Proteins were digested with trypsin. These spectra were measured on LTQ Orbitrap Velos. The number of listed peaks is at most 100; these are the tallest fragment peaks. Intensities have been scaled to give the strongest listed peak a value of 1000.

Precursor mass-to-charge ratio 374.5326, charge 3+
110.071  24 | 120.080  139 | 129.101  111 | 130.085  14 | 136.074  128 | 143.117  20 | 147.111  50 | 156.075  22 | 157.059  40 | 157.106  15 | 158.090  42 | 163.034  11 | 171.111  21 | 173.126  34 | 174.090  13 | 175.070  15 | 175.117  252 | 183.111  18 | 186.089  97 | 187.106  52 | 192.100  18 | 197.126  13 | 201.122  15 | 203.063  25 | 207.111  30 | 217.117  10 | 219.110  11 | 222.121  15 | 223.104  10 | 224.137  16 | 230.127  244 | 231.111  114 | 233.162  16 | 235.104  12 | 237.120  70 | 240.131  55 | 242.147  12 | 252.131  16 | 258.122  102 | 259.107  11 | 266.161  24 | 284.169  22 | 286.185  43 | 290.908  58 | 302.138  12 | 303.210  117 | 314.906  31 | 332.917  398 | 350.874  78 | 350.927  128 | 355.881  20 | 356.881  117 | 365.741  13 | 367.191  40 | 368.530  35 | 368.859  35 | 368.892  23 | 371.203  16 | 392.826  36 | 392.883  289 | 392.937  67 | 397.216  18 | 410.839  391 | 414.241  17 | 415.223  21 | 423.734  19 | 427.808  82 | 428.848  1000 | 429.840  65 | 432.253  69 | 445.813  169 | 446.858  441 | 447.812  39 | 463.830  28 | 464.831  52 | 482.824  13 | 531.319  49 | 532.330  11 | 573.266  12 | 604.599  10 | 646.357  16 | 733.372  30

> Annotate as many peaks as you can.
175.117 [y1]; 303.210 [y2]; 432.253 [y3]; 531.319 [y4]; 266.161 [y4++]; 733.372 [y6]; 367.191 [y6++]; 423.734 [y7++]; 157.106 [y1-H2O]; 158.090 [y1-NH3]; 286.185 [y2-NH3]; 414.241 [y3-H2O]; 415.223 [y3-NH3]; 258.122 [b2-H2O]; 259.107 [b2-NH3]; 371.203 [b3-H2O]; 573.266 [b5-H2O]; 368.530 [prec-H2O+++]; 368.859 [prec-NH3+++]; 120.080 [Imm-F]

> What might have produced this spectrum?
QFLSDVEKR (99%)

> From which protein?
Peptidase M24 domain-containing protein (MGAL_10B088931, A0A8B6DFV3), residues 262 to 270.